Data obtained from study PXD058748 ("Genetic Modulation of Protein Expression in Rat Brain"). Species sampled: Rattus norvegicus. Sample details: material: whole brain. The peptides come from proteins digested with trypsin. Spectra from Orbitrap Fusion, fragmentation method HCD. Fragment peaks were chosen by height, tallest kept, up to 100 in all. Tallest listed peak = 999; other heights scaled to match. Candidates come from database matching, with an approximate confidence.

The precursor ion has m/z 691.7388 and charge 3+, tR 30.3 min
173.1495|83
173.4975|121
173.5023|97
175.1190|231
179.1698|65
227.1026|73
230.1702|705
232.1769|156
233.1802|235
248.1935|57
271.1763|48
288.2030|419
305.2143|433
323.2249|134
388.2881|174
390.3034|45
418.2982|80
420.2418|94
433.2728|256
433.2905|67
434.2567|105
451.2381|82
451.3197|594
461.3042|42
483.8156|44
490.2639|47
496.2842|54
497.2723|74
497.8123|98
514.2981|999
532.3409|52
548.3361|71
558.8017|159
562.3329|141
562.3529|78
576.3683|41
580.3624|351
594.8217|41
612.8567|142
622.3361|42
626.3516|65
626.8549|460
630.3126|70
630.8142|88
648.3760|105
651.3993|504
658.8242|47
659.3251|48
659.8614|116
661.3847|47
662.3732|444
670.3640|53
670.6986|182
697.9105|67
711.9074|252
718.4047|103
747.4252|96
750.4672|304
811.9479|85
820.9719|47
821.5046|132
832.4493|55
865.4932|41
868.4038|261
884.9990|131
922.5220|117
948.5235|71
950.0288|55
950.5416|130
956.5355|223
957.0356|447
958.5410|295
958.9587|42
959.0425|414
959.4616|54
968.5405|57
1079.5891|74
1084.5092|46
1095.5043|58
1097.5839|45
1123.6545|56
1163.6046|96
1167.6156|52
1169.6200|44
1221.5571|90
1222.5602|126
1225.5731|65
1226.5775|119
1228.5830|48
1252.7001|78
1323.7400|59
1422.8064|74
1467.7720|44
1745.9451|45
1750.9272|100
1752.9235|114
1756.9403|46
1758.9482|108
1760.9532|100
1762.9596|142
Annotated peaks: 451.3197 [y1], 580.3624 [y2], 651.3993 [y3], 750.4672 [y4], 821.5046 [y5], 950.5416 [y6], 1079.5891 [y7], 820.9719 [y9^2], 433.2728 [b1], 433.2905 [b2^2], 497.8123 [b3^2], 1123.6545 [b4], 562.3329 [b4^2], 1252.7001 [b5], 626.8549 [b5^2], 1323.7400 [b6], 662.3732 [b6^2], 1422.8064 [b7], 711.9074 [b7^2], 747.4252 [b8^2], 811.9479 [b9^2], 562.3529 [y2-H2O], 305.2143 [tag ion]
ID: [TMTpro]-QK[TMTpro]EEEAVAEK[TMTpro] (prob. 99%)
PTMs: a TMTpro tag on the N-terminus, a TMTpro tag on K2 and a TMTpro tag on K10
Molecular formula: C72[13C]21H156N16[15N]6O29
Calculated monoisotopic mass: 2072.1935 Da
Matched intensity: 34%
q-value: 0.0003
Order taken from the database: none